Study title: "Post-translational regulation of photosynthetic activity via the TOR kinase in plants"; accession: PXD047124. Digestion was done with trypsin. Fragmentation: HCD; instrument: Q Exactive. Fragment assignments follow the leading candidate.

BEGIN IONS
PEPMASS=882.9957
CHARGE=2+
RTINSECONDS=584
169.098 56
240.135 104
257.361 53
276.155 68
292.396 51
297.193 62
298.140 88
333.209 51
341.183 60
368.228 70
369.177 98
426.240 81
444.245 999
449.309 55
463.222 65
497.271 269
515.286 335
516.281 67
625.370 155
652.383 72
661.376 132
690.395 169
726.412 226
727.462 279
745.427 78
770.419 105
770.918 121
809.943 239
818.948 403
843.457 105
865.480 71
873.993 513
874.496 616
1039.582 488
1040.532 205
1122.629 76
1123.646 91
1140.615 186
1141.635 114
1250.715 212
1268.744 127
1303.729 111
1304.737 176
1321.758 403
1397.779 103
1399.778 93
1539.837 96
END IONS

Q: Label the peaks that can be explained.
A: {"276.155": "y2", "444.245": "y4", "515.286": "y5", "843.457": "y8", "1039.582": "y10", "1140.615": "y11", "1268.744": "y12", "1397.779": "y13", "1539.837": "y15", "770.419": "y15++", "818.948": "y16++", "297.193": "b3", "368.228": "b4", "497.271": "b5", "625.370": "b6", "726.412": "b7", "1122.629": "b11", "1250.715": "b12", "1321.758": "b13", "661.376": "b13++", "745.427": "b15++", "809.943": "b16++", "426.240": "y4-H2O", "1303.729": "b13-H2O", "1304.737": "b13-NH3", "652.383": "b13-H2O++", "873.993": "p-H2O++", "874.496": "p-NH3++", "169.098": "int. PA", "240.135": "int. PAA", "298.140": "int. PAE", "369.177": "int. PAAE", "770.918": "y15++ isotope"}

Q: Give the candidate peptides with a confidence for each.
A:
1) KPAAEKTPVAEKAPAEK | 0.99